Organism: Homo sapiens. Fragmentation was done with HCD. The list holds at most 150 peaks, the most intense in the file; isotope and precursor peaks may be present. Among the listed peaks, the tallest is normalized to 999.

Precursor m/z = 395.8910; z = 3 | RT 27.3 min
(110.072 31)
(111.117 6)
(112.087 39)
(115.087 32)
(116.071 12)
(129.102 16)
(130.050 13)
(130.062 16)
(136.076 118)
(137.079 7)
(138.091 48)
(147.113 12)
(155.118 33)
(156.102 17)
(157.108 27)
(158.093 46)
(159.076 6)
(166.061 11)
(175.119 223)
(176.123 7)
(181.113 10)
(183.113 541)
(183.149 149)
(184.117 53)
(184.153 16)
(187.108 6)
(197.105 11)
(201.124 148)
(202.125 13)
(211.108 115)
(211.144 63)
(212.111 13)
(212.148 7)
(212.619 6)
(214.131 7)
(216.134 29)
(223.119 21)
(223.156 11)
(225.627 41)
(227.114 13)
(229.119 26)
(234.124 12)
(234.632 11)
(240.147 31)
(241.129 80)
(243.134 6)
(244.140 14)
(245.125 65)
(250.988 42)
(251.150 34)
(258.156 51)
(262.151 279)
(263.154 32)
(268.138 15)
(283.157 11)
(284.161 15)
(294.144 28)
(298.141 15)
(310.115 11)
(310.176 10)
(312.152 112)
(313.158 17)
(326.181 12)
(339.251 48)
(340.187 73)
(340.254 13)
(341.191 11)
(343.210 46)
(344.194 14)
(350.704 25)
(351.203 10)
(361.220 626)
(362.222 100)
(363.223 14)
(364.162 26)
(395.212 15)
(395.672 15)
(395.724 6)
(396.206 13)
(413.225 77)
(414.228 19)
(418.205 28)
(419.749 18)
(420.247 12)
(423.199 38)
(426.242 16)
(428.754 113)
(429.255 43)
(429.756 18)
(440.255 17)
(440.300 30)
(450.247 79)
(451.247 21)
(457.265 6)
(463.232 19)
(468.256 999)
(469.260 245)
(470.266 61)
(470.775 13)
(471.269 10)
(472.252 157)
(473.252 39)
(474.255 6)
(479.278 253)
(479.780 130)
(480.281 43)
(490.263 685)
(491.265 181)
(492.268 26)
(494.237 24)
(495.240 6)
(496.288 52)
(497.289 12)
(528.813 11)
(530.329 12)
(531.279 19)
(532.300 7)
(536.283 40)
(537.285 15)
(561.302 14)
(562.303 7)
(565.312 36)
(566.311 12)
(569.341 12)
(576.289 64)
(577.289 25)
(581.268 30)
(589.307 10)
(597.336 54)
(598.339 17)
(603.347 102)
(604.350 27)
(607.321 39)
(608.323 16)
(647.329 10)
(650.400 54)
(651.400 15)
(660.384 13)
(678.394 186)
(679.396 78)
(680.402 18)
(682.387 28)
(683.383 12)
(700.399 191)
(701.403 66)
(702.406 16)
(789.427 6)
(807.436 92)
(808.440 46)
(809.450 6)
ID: EVTRPLEVSR
How sure: 0.99
Calculated mass: 1184.6513 Da
Mass error: -0.1 ppm
Matched intensity: 74%
Bonds covered: 9 of 9
Source protein: Sorting nexin-15 (SNX15, Q9NRS6)
Observed mass: 1184.651 Da
Residues whose order the peaks leave open: none
Matched peaks:
468.256: b4-18
490.263: y4
361.220: y3
262.151: y2
479.278: y8(2+)
469.260: b4-18 13C
175.119: y1
700.399: y6
678.394: b6-18
491.265: y4 13C
472.252: y4-18
183.149: int PL-28
201.124: a2
479.780: y8(2+) 13C
211.108: b2-18
428.754: y7(2+)
312.152: b3-18
603.347: y5
362.222: y3 13C
807.436: b7-18
679.396: b6-18 13C
413.225: b7(2+)
340.187: int PLE
701.403: y6 13C
245.125: y2-17
211.144: int PL
470.266: b4-18 13C2
496.288: int RPLE
258.156: int TR
158.093: y1-17
343.210: y3-18
808.440: b7-18 13C
429.255: y7(2+) 13C
480.281: y8(2+) 13C2
112.087: immonium R-17
473.252: y4-18 13C
565.312: b5-18
263.154: y2 13C
240.147: int TR-18
682.387: y6-18
157.108: y1-18
604.350: y5 13C
492.268: y4 13C2
229.119: b2
350.704: y6(2+)
680.402: b6-18 13C2
429.756: y7(2+) 13C2
419.749: y7-18(2+)
313.158: b3-18 13C
184.153: int PL-28 13C
702.406: y6 13C2
363.223: y3 13C2
344.194: y3-17
244.140: y2-18
202.125: a2 13C
212.111: b2-18 13C
497.289: int RPLE 13C
566.311: b5-18 13C
420.247: y7-18(2+) 13C
341.191: int PLE 13C
283.157: b5-18(2+)
528.813: y9(2+)
234.632: b4-18(2+)
351.203: y6(2+) 13C
471.269: b4-18 13C3
181.113: y3(2+)
212.148: int PL 13C
176.123: y1 13C
187.108: int VS
809.450: b7-18 13C2
243.134: int LE
474.255: y4-18 13C2